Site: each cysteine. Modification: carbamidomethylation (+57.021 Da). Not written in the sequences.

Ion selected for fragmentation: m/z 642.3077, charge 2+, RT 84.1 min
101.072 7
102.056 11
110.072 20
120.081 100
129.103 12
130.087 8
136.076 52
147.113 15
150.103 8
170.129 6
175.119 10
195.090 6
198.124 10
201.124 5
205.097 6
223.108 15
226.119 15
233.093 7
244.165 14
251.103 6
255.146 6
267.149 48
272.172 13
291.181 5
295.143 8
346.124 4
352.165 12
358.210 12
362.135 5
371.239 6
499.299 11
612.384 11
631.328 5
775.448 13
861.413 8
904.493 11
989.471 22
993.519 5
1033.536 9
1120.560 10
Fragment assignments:
| m/z | ion |
|---|---|
| 147.113 | y1 +K |
| 244.165 | y2 +P |
| 358.210 | y3 +N |
| 631.328 | y5 +CI |
| 861.413 | y7 +TE |
| 989.471 | y9 +GA |
| 295.143 | b2 +FF |
| 352.165 | b3 +G |
| 129.103 | y1-H2O |
| 130.087 | y1-NH3 |
| 267.149 | a2 |
| 205.097 | int FG |
| 102.056 | imm(E) |
| 120.081 | imm(F) |
First choice: FFGATECINPK - 99%
Mods: only the fixed ones
Molecular formula: C58H86N14O17S
Matched intensity: 51%
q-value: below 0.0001
Protein match: Alcohol dehydrogenase class-3 (adh-5, Q17335)

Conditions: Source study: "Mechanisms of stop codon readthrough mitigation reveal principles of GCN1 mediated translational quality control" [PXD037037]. The study covers Caenorhabditis elegans and Homo sapiens. Proteolysis was carried out with trypsin. Fragmentation: HCD; instrument: Q Exactive HF.